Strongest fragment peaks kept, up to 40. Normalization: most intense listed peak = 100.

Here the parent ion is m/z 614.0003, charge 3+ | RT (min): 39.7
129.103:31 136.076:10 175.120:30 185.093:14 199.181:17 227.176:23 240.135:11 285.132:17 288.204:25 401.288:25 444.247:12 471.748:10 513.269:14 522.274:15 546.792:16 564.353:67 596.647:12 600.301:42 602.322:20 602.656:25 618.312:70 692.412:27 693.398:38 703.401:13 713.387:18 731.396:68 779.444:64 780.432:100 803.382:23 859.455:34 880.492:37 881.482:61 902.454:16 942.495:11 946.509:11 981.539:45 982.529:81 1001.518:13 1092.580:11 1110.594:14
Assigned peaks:
175.120,y1 +R
288.204,y2 +I
401.288,y3 +L
564.353,y4 +Y
692.412,y5 +Q
779.444,y6 +S
880.492,y7 +T
981.539,y8 +T
444.247,b4
618.312,b6 +SS
731.396,b7 +L
859.455,b8 +Q
1092.580,y9-NH3
546.792,y9-NH3 2+
240.135,b2-H2O
513.269,b5-H2O
600.301,b6-H2O
713.387,b7-H2O
942.495,b9-H2O
471.748,b9-H2O 2+
522.274,b10-H2O 2+
703.401,a7
199.181,int. LI-CO
227.176,int. LI
136.076,Y immonium
Top hit: KESVSSLQTTSQYLIR - 99%
Mods: none
Monoisotopic mass: 1838.9738 Da
Matched intensity: 60%
Bonds covered: 11 of 15
Protein match: Glycoprotein integral membrane protein 1 (GINM1, Q9NU53)
Protein positions: 195-210
Taxon: Homo sapiens

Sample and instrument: Organism: Homo sapiens. Proteins were digested with trypsin. Fragmentation | HCD.